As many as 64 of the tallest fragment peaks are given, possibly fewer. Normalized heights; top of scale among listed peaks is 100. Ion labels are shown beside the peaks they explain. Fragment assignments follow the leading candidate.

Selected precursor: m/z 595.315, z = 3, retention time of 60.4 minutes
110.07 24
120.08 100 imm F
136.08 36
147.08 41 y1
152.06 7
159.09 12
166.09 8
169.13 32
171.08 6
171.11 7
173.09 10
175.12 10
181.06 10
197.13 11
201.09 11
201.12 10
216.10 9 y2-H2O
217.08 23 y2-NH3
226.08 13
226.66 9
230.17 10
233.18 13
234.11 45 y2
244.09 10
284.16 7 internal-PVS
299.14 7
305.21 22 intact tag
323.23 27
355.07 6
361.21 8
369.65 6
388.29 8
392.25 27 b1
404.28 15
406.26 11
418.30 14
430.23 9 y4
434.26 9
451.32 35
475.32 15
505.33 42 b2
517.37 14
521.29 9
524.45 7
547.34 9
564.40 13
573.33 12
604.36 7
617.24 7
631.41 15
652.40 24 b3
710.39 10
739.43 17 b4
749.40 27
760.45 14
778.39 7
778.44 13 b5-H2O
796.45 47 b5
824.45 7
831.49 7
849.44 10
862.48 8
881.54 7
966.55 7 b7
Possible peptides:
* [TMTpro]-SIFSGIGSTAEPVSQ - 99%
Modified residues: a TMTpro tag on the N-terminus; Calculated mass: 1782.9324 Da; Share of listed intensity explained: 42%; Protein match: Protein LYRIC (MTDH, Q86UE4); Location: 344-358; Taxon: Homo sapiens

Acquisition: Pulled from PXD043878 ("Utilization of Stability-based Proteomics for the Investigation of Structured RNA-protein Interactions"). Taxon: Homo sapiens. The sample: strain: LNCaP; material: nuclear lysate. For digestion, trypsin was used. Measured on Orbitrap Exploris 480 (HCD).